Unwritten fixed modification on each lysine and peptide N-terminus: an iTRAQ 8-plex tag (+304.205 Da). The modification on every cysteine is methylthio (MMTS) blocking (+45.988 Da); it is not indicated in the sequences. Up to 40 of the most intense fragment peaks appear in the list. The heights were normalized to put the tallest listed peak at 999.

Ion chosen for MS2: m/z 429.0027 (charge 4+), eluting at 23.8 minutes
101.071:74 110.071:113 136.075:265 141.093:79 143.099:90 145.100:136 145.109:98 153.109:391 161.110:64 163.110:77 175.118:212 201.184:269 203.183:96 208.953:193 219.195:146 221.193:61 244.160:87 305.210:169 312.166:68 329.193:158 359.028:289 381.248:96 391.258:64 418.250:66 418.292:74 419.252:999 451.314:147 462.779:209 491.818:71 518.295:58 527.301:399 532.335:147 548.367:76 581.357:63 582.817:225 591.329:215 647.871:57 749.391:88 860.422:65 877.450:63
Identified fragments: y1 (175.118); y3 (329.193); y4^2 (381.248); y5^2 (462.779); y6^2 (527.301); y7^2 (591.329); y8^2 (647.871); b1 (419.252); b2 (532.335); y3-NH3 (312.166); y6-H2O^2 (518.295); y7-NH3^2 (582.817); a1 (391.258); Q immonium (101.071); Y immonium (136.075); tag ion (305.210)
Sequences that fit:
1) NIQEYKGPR | 99%
Theoretical neutral mass: 1711.9831 Da | Backbone bonds with an ion: 7 of 8 | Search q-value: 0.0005 | Precursor neutral mass: 1711.982 Da | Order not shown by the fragments: G7-P8

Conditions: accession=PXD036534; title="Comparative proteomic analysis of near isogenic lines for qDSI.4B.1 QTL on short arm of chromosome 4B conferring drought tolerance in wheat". The sample was prepared from Triticum aestivum. Near-isogenic wheat lines differing at the drought tolerance QTL qDSI.4B.1 on chromosome 4BS (tolerant versus susceptible isolines) were grown under well-watered or drought stress conditions, and flag leaves were sampled 7 days after anthesis. Leaf proteomes were compared by iTRAQ 8-plex labelling to find proteins behind the tolerance, with three biological replicates. Recorded for this sample: strain: near-isogenic line pair qDSI.4B.1-8; material: flag leaf; time: 7 days after anthesis; fraction: 8. The digesting enzyme was trypsin. The mass spectrometer used for acquisition was Q Exactive HF.